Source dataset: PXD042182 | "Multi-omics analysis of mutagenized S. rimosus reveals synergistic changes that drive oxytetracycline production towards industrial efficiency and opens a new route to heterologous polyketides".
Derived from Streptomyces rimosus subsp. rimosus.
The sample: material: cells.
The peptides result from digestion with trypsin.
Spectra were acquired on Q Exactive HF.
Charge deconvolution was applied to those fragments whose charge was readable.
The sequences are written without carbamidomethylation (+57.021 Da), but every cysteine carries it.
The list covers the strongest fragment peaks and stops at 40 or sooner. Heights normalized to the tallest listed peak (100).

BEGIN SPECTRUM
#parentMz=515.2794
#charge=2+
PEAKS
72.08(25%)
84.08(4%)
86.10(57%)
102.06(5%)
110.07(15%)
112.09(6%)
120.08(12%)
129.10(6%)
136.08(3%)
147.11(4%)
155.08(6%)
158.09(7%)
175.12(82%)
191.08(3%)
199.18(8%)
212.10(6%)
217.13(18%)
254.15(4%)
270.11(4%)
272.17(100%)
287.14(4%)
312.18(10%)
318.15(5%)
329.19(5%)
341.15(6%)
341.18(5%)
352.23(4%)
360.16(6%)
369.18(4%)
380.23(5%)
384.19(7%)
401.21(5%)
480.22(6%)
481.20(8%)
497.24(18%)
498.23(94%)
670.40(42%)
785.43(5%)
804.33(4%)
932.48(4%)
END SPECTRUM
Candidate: PFDPWVLR, probability 95%
Molecular formula: C51H72N12O11; Mass error: -0.1 ppm; Share of listed intensity explained: 57%; Bonds covered: 3 of 7; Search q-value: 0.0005
Peak assignments: 72.08 -> immonium V | 86.10 -> immonium L/I | 112.09 -> immonium R-NH3 | 120.08 -> immonium F | 158.09 -> y1-NH3 | 175.12 -> y1 | 217.13 -> a2 | 360.16 -> b3 | 498.23 -> internal DPWV | 670.40 -> y5 | 785.43 -> y6